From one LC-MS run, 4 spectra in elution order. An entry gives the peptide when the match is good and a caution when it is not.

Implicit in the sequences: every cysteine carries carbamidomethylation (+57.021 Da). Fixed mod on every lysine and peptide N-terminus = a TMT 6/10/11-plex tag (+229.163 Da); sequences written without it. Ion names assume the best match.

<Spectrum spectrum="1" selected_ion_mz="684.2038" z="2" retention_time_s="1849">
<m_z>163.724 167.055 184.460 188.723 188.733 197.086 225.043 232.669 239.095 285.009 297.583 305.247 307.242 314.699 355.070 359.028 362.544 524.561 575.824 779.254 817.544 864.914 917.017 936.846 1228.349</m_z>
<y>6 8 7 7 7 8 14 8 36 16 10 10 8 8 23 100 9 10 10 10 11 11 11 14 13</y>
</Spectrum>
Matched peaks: nothing assigned
Suggested sequence: unidentified
Observed mass: 1366.393 Da

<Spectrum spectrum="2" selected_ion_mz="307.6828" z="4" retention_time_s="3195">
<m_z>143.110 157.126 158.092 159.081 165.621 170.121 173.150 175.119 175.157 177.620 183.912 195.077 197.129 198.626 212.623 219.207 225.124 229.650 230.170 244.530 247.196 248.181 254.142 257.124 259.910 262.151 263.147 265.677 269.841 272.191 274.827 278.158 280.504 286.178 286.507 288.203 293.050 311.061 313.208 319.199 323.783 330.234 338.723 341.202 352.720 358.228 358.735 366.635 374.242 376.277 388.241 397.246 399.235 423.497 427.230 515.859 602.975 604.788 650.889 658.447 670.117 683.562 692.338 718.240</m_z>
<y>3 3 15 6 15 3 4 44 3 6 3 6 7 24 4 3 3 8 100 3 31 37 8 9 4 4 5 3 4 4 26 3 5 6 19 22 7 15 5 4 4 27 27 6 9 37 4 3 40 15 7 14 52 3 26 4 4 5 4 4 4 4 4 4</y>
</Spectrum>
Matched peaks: nothing assigned
Suggested sequence: none found
Observed mass: 1226.702 Da

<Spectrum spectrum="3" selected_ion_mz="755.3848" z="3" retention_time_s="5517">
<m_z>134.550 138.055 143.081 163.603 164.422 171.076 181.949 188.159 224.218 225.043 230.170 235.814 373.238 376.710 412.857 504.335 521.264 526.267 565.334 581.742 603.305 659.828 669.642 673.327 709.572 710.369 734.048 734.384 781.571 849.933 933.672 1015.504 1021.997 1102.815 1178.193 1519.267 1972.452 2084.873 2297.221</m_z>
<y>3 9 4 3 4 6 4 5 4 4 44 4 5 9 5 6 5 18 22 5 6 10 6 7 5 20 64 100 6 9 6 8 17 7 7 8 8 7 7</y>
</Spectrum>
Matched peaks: nothing assigned
Suggested sequence: no peptide assigned
Observed mass: 2263.133 Da

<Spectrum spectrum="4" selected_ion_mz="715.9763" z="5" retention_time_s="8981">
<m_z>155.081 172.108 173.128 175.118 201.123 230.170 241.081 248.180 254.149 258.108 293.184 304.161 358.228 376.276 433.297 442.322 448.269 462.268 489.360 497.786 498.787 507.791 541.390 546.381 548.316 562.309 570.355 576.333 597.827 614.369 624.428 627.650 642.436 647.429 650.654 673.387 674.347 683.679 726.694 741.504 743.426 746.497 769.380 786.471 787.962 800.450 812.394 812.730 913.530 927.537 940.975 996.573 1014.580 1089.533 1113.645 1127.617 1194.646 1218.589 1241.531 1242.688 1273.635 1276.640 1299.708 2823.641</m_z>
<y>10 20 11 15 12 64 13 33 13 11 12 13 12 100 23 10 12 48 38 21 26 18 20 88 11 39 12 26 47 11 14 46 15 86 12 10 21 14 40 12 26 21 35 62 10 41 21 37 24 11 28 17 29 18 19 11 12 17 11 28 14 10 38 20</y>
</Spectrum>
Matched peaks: nothing assigned
Suggested sequence: unknown
Observed mass: 3574.845 Da

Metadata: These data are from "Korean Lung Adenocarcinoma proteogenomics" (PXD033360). The analysed material came from Homo sapiens. Sample details: material: lung tissue; clinical group: never-smoker lung adenocarcinoma without EGFR or ALK alteration; extract: tryptic peptides, high-pH reversed-phase fraction, global proteome; fraction: 18. Proteins were digested with trypsin. MS2 spectra: HCD, acquired on Q Exactive.